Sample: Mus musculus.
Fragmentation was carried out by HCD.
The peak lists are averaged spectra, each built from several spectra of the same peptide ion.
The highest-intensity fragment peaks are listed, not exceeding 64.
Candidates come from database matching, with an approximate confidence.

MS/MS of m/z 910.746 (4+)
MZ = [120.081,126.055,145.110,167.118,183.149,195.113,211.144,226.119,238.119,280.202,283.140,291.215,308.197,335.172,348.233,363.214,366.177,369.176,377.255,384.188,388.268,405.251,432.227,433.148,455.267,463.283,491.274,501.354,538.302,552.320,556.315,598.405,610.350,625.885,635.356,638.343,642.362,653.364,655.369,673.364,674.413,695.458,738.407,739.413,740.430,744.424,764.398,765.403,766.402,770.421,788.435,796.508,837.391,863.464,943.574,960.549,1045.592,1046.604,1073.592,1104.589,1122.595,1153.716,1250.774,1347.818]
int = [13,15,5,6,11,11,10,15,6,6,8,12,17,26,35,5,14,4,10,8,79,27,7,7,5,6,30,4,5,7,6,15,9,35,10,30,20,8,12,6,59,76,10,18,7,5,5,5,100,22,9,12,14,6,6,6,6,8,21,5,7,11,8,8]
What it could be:
1. [iTRAQ4plex]-AFQFQPPLPPGT[Phospho]PPPLPQGTPPPLFTPPLPK[iTRAQ4plex] | leaning
2. [iTRAQ4plex]-AFQFQPPLPPGTPPPLPQGT[Phospho]PPPLFTPPLPK[iTRAQ4plex] | doubtful
The peaks do not settle the modification site.
Protein match: Zinc finger CCHC domain-containing protein 8 (Zcchc8, Q9CYA6)
Residues: 463-493
Explained peaks (first sequence): y1 at 291.22 | y2 at 388.27 | y3 at 501.35 | y4 at 598.41 | y5 at 695.46 | y5++ at 348.23 | y6 at 796.51 | y7 at 943.57 | y9 at 1153.72 | y10 at 1250.77 | y10++ at 625.89 | y11 at 1347.82 | y11++ at 674.41 | b2 at 363.21 | b3 at 491.27 | b4 at 638.34 | b5 at 766.40 | b8 at 1073.59 | a3 at 463.28 | a4 at 610.35 | a5 at 738.41 | a8 at 1045.59 | int PP-CO at 167.12 | int PL-CO at 183.15 | int PP at 195.11 | int PL at 211.14 | int QP at 226.12 | int PQG at 283.14 | int PPL at 308.20 | int PQGT at 384.19 | int PPLP at 405.25 | int PPGT[Phospho] at 433.15 | int PPLF at 455.27 | int PPPLF at 552.32 | int PPLFT at 556.32 | int PPPLFT at 653.36 | imm F at 120.08 | intact tag at 145.11